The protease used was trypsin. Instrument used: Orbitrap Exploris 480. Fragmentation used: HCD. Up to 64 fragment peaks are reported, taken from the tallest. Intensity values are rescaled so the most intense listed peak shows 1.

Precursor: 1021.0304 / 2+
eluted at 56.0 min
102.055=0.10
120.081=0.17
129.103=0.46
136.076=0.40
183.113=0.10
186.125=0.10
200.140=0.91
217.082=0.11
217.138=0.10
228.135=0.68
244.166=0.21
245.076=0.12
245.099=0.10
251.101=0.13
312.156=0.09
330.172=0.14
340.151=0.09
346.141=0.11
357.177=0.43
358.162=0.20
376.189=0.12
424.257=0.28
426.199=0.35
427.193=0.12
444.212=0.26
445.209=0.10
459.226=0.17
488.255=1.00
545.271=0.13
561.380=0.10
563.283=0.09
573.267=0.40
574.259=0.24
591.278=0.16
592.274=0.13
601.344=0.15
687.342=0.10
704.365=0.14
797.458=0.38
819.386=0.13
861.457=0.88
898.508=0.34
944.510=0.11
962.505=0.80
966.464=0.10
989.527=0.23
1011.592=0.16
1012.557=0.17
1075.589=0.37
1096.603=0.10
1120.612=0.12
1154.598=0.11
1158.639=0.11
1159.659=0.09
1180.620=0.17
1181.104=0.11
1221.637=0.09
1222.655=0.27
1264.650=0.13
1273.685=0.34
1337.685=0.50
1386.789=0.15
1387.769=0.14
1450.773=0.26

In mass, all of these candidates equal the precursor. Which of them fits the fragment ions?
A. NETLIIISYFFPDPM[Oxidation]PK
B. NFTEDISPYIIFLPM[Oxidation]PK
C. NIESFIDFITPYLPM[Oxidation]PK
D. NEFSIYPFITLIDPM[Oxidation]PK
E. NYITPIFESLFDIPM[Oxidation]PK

Chosen: C (NIESFIDFITPYLPM[Oxidation]PK). The counts of b and y ions that match are 2 for A, 3 for B, 16 for C, 4 for D and 3 for E.

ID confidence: 99%
Fragment matches: Imm-E 102.055, Imm-F 120.081, y1-H2O 129.103, Imm-Y 136.076, a2 200.140, internal ES 217.082, b2 228.135, y2 244.166, internal PM[Oxidation] 245.099, b3-NH3 340.151, b3 357.177, internal FID 376.189, y4-CH4SO 424.257, b4-H2O 426.199, b4 444.212, y4 488.255, a5 563.283, b5-H2O 573.267, b5-NH3 574.259, b5 591.278, y5 601.344, b6-NH3 687.342, b6 704.365, y7-CH4SO 797.458, b7 819.386, y7 861.457, y8-CH4SO 898.508, y8 962.505, b8 966.464, y9-CH4SO 1011.592, y9 1075.589, y10 1222.655, y11-CH4SO 1273.685, y11 1337.685, y12 1450.773